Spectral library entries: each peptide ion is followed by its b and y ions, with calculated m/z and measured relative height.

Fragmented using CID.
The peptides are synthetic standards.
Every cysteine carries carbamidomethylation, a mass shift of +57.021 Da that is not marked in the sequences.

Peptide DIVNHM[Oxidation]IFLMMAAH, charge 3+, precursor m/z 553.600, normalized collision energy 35
156.08 1 "y1"
215.10 1 "y4²⁺"
227.11 4 "y2"
229.12 7 "b2"
280.62 9 "y5²⁺"
298.15 8 "y3"
328.19 3 "b3"
337.16 11 "y6²⁺"
363.67 2 "b6²⁺"
410.70 13 "y7²⁺"
420.21 14 "b7²⁺"
429.19 35 "y4"
467.24 3 "y8²⁺"
493.74 79 "b8²⁺"
540.76 4 "y9²⁺"
560.23 30 "y5"
579.29 1 "b5"
609.29 5 "y10²⁺"
615.80 30 "b10²⁺"
666.31 21 "y11²⁺"
673.32 57 "y6"
681.32 14 "b11²⁺"
715.84 100 "y12²⁺"
716.84 29 "b12²⁺"
726.32 4 "b6"
752.36 8 "b13²⁺"
772.38 2 "y13²⁺"
820.38 17 "y7"
839.41 14 "b7"
986.48 13 "b8"
1099.56 6 "b9"

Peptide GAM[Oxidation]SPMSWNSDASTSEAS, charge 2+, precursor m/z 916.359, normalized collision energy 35
306.13 2 "y3"
363.13 32 "b4"
393.16 8 "y4"
494.21 16 "y5"
581.24 29 "y6"
591.23 45 "b6"
652.28 5 "y7"
678.26 29 "b7"
767.31 5 "y8"
854.34 11 "y9"
864.34 100 "b8"
968.38 35 "y10"
978.38 22 "b9"
1065.41 21 "b10"
1154.46 4 "y11"
1180.44 24 "b11"
1241.49 31 "y12"
1251.48 58 "b12"
1338.51 32 "b13"
1439.56 17 "b14"
1469.58 17 "y14"
1526.59 8 "b15"
1655.63 15 "b16"

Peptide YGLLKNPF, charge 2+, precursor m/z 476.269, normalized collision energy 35
166.09 15 "y1"
221.09 39 "b2"
263.14 65 "y2"
334.18 63 "b3"
345.20 2 "b6²⁺"
366.23 36 "y6²⁺"
377.18 15 "y3"
393.73 28 "b7²⁺"
394.74 7 "y7²⁺"
447.26 38 "b4"
505.28 76 "y4"
575.36 10 "b5"
618.36 100 "y5"
689.40 56 "b6"
731.45 29 "y6"
786.45 8 "b7"
788.47 39 "y7"

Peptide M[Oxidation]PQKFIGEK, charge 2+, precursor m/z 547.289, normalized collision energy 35
245.10 20 "b2"
333.18 80 "y3"
373.15 30 "b3"
425.25 40 "y7²⁺"
446.26 50 "y4"
473.77 70 "y8²⁺"
474.24 70 "b8²⁺"
501.25 20 "b4"
593.33 100 "y5"
648.32 20 "b5"
721.42 100 "y6"
761.40 40 "b6"
818.42 20 "b7"
849.48 50 "y7"
946.54 40 "y8"
947.47 80 "b8"

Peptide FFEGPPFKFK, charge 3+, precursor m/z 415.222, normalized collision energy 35
211.64 2 "y3²⁺"
294.18 5 "y2"
295.14 23 "b2"
333.70 3 "y5²⁺"
382.23 7 "y6²⁺"
422.28 2 "y3"
424.19 2 "b3"
475.26 100 "y8²⁺"
475.74 55 "b8²⁺"
481.21 3 "b4"
548.79 45 "y9²⁺"
549.28 28 "b9²⁺"
569.34 3 "y4"
578.26 3 "b5"
666.40 13 "y5"
820.47 2 "y7"

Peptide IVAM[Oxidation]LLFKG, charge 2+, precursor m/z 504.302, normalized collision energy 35
204.13 7 "y2"
213.16 16 "b2"
284.20 2 "b3"
351.20 15 "y3"
398.23 6 "y7²⁺"
431.23 7 "b4"
447.76 9 "y8²⁺"
464.29 6 "y4"
466.79 100 "b8²⁺"
544.32 9 "b5"
577.37 4 "y5"
657.40 31 "b6"
724.41 6 "y6"
795.44 75 "y7"
804.47 55 "b7"
894.51 5 "y8"

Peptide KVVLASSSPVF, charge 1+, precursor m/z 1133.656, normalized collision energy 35
362.21 4 "y3"
440.32 4 "b4"
449.24 4 "y4"
511.36 17 "b5"
598.39 15 "b6"
623.30 4 "y6"
685.42 17 "b7"
694.34 6 "y7"
772.46 100 "b8"
807.42 4 "y8"
869.51 4 "b9"
968.58 37 "b10"

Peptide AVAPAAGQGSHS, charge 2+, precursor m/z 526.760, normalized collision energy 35
171.11 5 "b2"
242.15 9 "b3"
243.11 2 "y2"
387.16 3 "y4"
406.19 100 "y9²⁺"
410.24 2 "b5"
441.71 69 "y10²⁺"
474.24 3 "b11²⁺"
481.28 9 "b6"
515.22 3 "y5"
572.24 9 "y6"
643.28 4 "y7"
666.36 2 "b8"
714.32 2 "y8"
810.41 1 "b10"
811.37 41 "y9"
882.41 10 "y10"